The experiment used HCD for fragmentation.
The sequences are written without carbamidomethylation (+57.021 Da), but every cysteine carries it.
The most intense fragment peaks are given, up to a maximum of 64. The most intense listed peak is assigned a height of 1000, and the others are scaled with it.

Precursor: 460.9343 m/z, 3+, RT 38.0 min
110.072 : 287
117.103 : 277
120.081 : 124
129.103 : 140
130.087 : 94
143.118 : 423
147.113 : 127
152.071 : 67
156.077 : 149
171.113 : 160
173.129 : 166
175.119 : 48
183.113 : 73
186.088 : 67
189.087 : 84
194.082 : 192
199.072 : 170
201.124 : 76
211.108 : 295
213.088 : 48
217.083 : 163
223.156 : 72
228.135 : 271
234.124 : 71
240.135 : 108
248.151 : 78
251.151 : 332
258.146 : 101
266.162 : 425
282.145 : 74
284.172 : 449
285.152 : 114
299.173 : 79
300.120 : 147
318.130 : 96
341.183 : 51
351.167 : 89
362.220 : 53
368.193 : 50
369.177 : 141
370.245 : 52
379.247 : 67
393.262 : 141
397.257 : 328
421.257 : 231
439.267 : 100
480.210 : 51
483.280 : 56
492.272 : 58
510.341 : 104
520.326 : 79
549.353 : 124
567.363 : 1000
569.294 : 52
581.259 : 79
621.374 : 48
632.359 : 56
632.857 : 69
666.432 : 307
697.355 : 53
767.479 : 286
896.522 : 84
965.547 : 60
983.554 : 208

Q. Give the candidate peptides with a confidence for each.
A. VQGLSETVGILHK, probability 99%

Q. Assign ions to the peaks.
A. 110.072 (H immonium), 129.103 (y1-18), 130.087 (y1-17), 143.118 (internal GL-28), 147.113 (y1), 171.113 (internal GL), 173.129 (internal LS-28), 183.113 (internal LS-18), 186.088 (internal QG), 189.087 (internal SE-28), 199.072 (internal SE-18), 201.124 (internal LS), 211.108 (b2-17), 217.083 (internal SE), 223.156 (internal LH-28), 228.135 (b2), 240.135 (internal GLS-18), 251.151 (internal LH), 258.146 (internal GLS), 266.162 (y2-18), 284.172 (y2), 299.173 (internal QGL), 300.120 (internal SET-18), 318.130 (internal SET), 379.247 (y3-18), 397.257 (y3), 421.257 (internal GILH), 483.280 (y9-18^2), 510.341 (y4), 567.363 (y5), 632.359 (y12-18^2), 632.857 (y12-18^2 M+1), 666.432 (y6), 697.355 (b7-18), 767.479 (y7), 896.522 (y8), 965.547 (y9-18), 983.554 (y9)

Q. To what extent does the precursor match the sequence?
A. The m/z should be 460.9330 in theory, so the error is +2.8 ppm.

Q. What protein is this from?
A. GRAM domain-containing protein 2B (GRAMD2B, Q96HH9), residues 322 to 334.

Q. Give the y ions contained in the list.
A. y1, y2, y3, y4, y5, y6, y7, y8 and y9.